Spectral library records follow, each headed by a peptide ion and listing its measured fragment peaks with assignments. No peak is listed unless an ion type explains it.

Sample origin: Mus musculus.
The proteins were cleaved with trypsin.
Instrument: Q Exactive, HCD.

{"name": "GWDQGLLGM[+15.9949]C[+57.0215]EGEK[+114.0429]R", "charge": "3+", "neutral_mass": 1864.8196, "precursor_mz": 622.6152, "mz_values": [159.092, 175.118, 216.112, 244.108, 301.115, 603.321, 605.268, 732.358, 892.384, 1032.451, 1096.452], "intensity_values": [19, 32, 100, 96, 24, 70, 25, 24, 28, 34, 78], "assignment": ["W immonium", "y1", "a2", "b2", "internal DQG", "y4", "y9 2+", "y5", "y6", "y8-CH4SO", "y8"]}
Est. probability: 99%

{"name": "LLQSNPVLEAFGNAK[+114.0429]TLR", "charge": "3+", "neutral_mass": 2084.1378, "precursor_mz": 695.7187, "mz_values": [169.133, 175.118, 197.128, 199.180, 202.082, 216.099, 227.174, 243.134, 310.212, 311.171, 312.128, 314.171, 330.142, 355.234, 389.252, 439.257, 510.779, 631.384, 702.426, 765.424, 816.467, 873.489, 1020.560, 1091.592, 1220.639, 1333.723, 1529.838], "intensity_values": [29, 15, 25, 83, 8, 9, 48, 11, 13, 11, 7, 7, 8, 14, 27, 7, 8, 32, 29, 41, 24, 100, 86, 67, 78, 69, 11], "assignment": ["internal PV-CO", "y1", "internal PV", "a2", "internal SN", "internal QS", "b2", "internal LE", "internal PVL", "internal NPV", "internal QSN-H2O", "internal LEA", "internal QSN", "b3", "y3", "internal PVLE", "y8 2+", "y4", "y5", "y13 2+", "y6", "y7", "y8", "y9", "y10", "y11", "y13"]}
Est. probability: 95%
Alternatives: LLQSNPVLEAFGNAK[+114.0429]TIR - 5%

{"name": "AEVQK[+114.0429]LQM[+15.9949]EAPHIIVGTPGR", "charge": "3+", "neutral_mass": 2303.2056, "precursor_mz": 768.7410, "mz_values": [173.092, 175.119, 201.087, 228.135, 235.118, 300.155, 329.192, 371.204, 428.208, 470.273, 475.283, 484.287, 487.261, 523.804, 559.327, 586.330, 623.846, 697.365, 699.415, 702.050, 752.387, 752.884, 761.392, 783.433, 785.938, 812.495, 817.936, 907.003, 939.007, 939.508, 949.559, 994.520, 1046.608, 1117.639], "intensity_values": [31, 18, 100, 34, 23, 29, 32, 11, 11, 8, 8, 7, 58, 43, 25, 68, 11, 42, 81, 27, 7, 35, 32, 7, 32, 49, 71, 25, 33, 53, 10, 29, 79, 10], "assignment": ["a2", "y1", "b2", "internal VQ", "internal PH", "b3", "y3", "internal QK[+114.0429]", "b4", "internal VQK[+114.0429]", "y9 2+", "internal QK[+114.0429]L", "y5", "y10 2+", "y11 2+", "y6", "y12 2+", "y13 2+", "y7", "y18 3+", "y14-H2O 2+", "y14-NH3 2+", "y14 2+", "b6", "y15-CH4SO 2+", "y8", "y15 2+", "y16-CH4SO 2+", "y16 2+", "y16 2+ isotope", "y9", "y17-NH3 2+", "y10", "y11"]}
Est. probability: 99%

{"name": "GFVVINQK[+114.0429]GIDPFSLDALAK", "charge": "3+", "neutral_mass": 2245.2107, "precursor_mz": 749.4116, "mz_values": [177.102, 201.124, 205.096, 228.133, 304.165, 403.234, 472.264, 481.269, 517.297, 528.275, 630.376, 717.412, 864.472, 922.496, 961.537, 1076.560, 1246.665], "intensity_values": [69, 11, 76, 9, 93, 34, 9, 30, 29, 11, 10, 32, 12, 13, 100, 47, 53], "assignment": ["a2", "y2-NH3", "b2", "internal IN", "b3", "b4", "y9-H2O 2+", "y9 2+", "y5", "internal K[+114.0429]GID", "y6", "y7", "y8", "y16 2+", "y9", "y10", "y12"]}
Est. probability: 99%